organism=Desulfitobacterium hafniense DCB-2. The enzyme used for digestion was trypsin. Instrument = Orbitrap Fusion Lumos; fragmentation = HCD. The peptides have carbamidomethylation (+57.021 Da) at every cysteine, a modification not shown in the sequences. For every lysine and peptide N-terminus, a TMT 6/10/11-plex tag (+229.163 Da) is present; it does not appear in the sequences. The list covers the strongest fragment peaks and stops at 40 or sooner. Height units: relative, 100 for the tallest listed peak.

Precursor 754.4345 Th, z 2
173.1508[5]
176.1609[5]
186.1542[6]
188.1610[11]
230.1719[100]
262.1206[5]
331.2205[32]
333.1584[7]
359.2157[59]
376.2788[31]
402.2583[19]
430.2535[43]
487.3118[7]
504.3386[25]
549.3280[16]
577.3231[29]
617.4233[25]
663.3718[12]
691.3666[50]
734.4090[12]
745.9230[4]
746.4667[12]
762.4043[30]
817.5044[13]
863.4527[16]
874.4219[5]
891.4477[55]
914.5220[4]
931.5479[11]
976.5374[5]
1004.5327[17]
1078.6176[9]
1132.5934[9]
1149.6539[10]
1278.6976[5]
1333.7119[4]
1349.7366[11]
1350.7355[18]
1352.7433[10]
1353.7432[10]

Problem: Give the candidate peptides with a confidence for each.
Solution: EAFNAELQK (0.99)

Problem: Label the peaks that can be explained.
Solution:
| m/z | ion |
|---|---|
| 376.2788 | y1 |
| 504.3386 | y2 |
| 617.4233 | y3 |
| 746.4667 | y4 |
| 817.5044 | y5 |
| 931.5479 | y6 |
| 1078.6176 | y7 |
| 1149.6539 | y8 |
| 359.2157 | b1 |
| 430.2535 | b2 |
| 577.3231 | b3 |
| 691.3666 | b4 |
| 762.4043 | b5 |
| 891.4477 | b6 |
| 1004.5327 | b7 |
| 1132.5934 | b8 |
| 487.3118 | y2-NH3 |
| 914.5220 | y6-NH3 |
| 874.4219 | b6-NH3 |
| 331.2205 | a1 |
| 402.2583 | a2 |
| 549.3280 | a3 |
| 663.3718 | a4 |
| 734.4090 | a5 |
| 863.4527 | a6 |
| 976.5374 | a7 |
| 745.9230 | precursor-NH3(2+) |
| 262.1206 | FN internal |
| 333.1584 | AFN internal |
| 230.1719 | tag ion |